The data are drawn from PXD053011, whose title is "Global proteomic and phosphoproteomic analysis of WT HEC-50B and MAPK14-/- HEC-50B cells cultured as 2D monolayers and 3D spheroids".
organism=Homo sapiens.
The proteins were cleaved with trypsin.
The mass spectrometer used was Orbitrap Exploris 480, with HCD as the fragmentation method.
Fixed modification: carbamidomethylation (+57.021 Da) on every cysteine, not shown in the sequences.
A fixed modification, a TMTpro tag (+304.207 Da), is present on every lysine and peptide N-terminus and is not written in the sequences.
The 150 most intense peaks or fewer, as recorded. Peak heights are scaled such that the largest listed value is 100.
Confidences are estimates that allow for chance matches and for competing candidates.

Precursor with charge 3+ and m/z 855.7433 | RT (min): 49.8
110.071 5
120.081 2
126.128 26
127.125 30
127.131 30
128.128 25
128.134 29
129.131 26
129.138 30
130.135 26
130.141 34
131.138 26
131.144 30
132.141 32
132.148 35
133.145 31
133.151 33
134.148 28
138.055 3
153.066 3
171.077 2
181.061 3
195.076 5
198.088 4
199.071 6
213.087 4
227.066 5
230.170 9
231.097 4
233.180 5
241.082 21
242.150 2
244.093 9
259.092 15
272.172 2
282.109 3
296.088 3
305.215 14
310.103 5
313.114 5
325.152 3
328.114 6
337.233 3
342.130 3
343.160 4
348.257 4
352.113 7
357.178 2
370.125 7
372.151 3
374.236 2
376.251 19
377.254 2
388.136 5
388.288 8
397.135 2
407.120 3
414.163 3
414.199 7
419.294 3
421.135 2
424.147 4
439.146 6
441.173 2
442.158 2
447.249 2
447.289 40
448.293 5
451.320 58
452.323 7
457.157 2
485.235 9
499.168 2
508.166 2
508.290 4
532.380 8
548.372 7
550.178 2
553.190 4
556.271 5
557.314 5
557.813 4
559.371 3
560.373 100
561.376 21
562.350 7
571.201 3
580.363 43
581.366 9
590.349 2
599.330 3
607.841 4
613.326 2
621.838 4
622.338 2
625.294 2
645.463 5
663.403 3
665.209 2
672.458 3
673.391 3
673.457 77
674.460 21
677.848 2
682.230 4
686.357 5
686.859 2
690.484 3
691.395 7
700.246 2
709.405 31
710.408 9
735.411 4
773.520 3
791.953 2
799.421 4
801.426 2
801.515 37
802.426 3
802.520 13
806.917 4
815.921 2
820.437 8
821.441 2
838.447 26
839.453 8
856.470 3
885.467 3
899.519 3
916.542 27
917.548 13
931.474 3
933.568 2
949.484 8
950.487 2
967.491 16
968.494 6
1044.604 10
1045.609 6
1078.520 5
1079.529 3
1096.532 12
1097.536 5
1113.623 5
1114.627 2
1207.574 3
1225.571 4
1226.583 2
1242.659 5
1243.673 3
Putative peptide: AALIQDQS(ph)EEEEEEEK, 99%
Mods: phosphorylation on S8
Formula: C92[13C]14H172N21[15N]4O45P
Calculated monoisotopic mass: 2564.2028 Da
Error: +2.1 ppm
Intensity explained: 82%
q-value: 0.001
Observed mass: 2564.208 Da
Termini: one end was not made by the enzyme
Residues the ladder does not order: S8-E9
Peak identities:
560.373 b3
673.457 b4
451.320 y1
580.363 y2
447.289 b2
801.515 b5
132.148 reporter ion
130.141 reporter ion
133.151 reporter ion
132.141 reporter ion
133.145 reporter ion
709.405 y3
127.131 reporter ion
131.144 reporter ion
127.125 reporter ion
129.138 reporter ion
128.134 reporter ion
134.148 reporter ion
916.542 b6
838.447 y4
129.131 reporter ion
131.138 reporter ion
126.128 reporter ion
130.135 reporter ion
128.128 reporter ion
674.460 b4 13C
241.082 int. EE-H2O
561.376 b3 13C
376.251 b1
967.491 y5
259.092 int. EE
305.215 tag ion
802.520 b5 13C
917.548 b6 13C
1096.532 y6
1044.604 b7
485.235 int. IQDQ
581.366 y2 13C
710.408 y3 13C
244.093 int. QD
839.453 y4 13C
820.437 y4-H2O
532.380 a3
949.484 y5-H2O
562.350 y2-H2O
452.323 y1 13C
370.125 int. EEE-H2O
691.395 y3-H2O
968.494 y5 13C
1045.609 b7 13C
645.463 a4
1113.623 b8-H3PO4
1242.659 b9-H3PO4
448.293 b2 13C
1078.520 y6-H2O
388.136 int. EEE
1097.536 y6 13C
1225.571 y7
231.097 int. EE-CO
348.257 a1
1243.673 b9-H3PO4 13C
899.519 b6-NH3
773.520 a5
419.294 a2
1207.574 y7-H2O
1079.529 y6-H2O 13C
372.151 int. QDQ
242.150 int. IQ
821.441 y4-H2O 13C
1114.627 b8-H3PO4 13C
377.254 b1 13C
357.178 int. IQD
1226.583 y7 13C
950.487 y5-H2O 13C